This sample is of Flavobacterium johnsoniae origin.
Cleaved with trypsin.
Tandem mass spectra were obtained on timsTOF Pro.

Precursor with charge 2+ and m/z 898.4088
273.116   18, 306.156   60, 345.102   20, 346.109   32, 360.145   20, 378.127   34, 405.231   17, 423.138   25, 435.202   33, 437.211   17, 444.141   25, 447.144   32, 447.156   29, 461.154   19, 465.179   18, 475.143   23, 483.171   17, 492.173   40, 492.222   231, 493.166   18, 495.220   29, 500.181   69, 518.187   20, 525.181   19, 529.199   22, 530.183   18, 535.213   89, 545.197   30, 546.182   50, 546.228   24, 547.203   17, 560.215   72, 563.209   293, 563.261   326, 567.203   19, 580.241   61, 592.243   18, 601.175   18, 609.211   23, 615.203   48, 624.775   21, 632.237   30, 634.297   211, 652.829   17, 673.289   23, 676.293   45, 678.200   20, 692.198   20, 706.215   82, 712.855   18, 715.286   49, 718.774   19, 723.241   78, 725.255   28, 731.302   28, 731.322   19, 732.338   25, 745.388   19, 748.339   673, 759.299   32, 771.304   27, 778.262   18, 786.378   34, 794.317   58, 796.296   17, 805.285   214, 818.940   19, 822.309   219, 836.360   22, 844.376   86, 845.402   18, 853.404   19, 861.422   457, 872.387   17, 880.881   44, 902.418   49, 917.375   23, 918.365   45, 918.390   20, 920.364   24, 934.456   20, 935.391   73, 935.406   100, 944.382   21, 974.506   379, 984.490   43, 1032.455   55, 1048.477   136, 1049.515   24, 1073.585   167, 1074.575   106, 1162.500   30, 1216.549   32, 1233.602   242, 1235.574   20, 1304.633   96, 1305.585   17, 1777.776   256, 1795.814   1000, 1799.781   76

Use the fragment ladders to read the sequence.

The neutral mass is 1794.803 Da for the 2+ precursor at m/z 898.4088.

y ladder from the C-terminus, baseline water + proton = 19.018:
y2 306.156: +287.138 = a mass that would fit M + R, or T + W
y3 435.202: +129.046 = E
y4 492.222: +57.020 = G
y5 563.261: +71.039 = A
y6 634.297: +71.036 = A
y7 748.339: +114.042 = N
y8 861.422: +113.083 = L/I
y9 974.506: +113.084 = L/I
y10 1073.585: +99.079 = V
y11 1233.602: +160.017 = C(+57.02)
y12 1304.633: +71.031 = A
Delta (MH+ - last y): 491.18 = an unread stretch

Series: b; read from: N-terminus; start: a proton (1.007):
b ion 378.127: +377.120 = an unread stretch
b ion 492.173: +114.046 = N
b ion 563.209: +71.036 = A
b ion 723.241: +160.032 = C(+57.02)
b ion 822.309: +99.068 = V
b ion 935.391: +113.082 = L/I
b ion 1048.477: +113.086 = L/I

From these steps alone: <377.120>NAC(+57.02)VLLNAAGE<287.138>. Each L may be isoleucine.

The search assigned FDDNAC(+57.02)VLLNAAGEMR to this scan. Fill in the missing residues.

- FDD: calculated 377.122, observed 377.120
- MR: calculated 287.142, observed 287.138
Whole peptide: calculated 1794.803 Da, measured 1794.803.

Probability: 99%
What each peak is: 306.16 -> y2 | 345.10 -> int(DDN) | 378.13 -> b3 | 435.20 -> y3 | 475.14 -> b4-NH3 | 492.17 -> b4 | 492.22 -> y4 | 535.21 -> a5 | 545.20 -> b5-H2O | 546.18 -> b5-NH3 | 546.23 -> y5-NH3 | 563.21 -> b5 | 563.26 -> y5 | 634.30 -> y6 | 652.83 -> y12^2 | 706.22 -> b6-NH3 | 723.24 -> b6 | 731.32 -> y7-NH3 | 748.34 -> y7 | 794.32 -> a7 | 805.29 -> b7-NH3 | 822.31 -> b7 | 861.42 -> y8 | 917.38 -> b8-H2O | 918.37 -> b8-NH3 | 935.39 -> b8 | 974.51 -> y9 | 1048.48 -> b9 | 1073.59 -> y10 | 1233.60 -> y11 | 1304.63 -> y12 | 1795.81 -> parent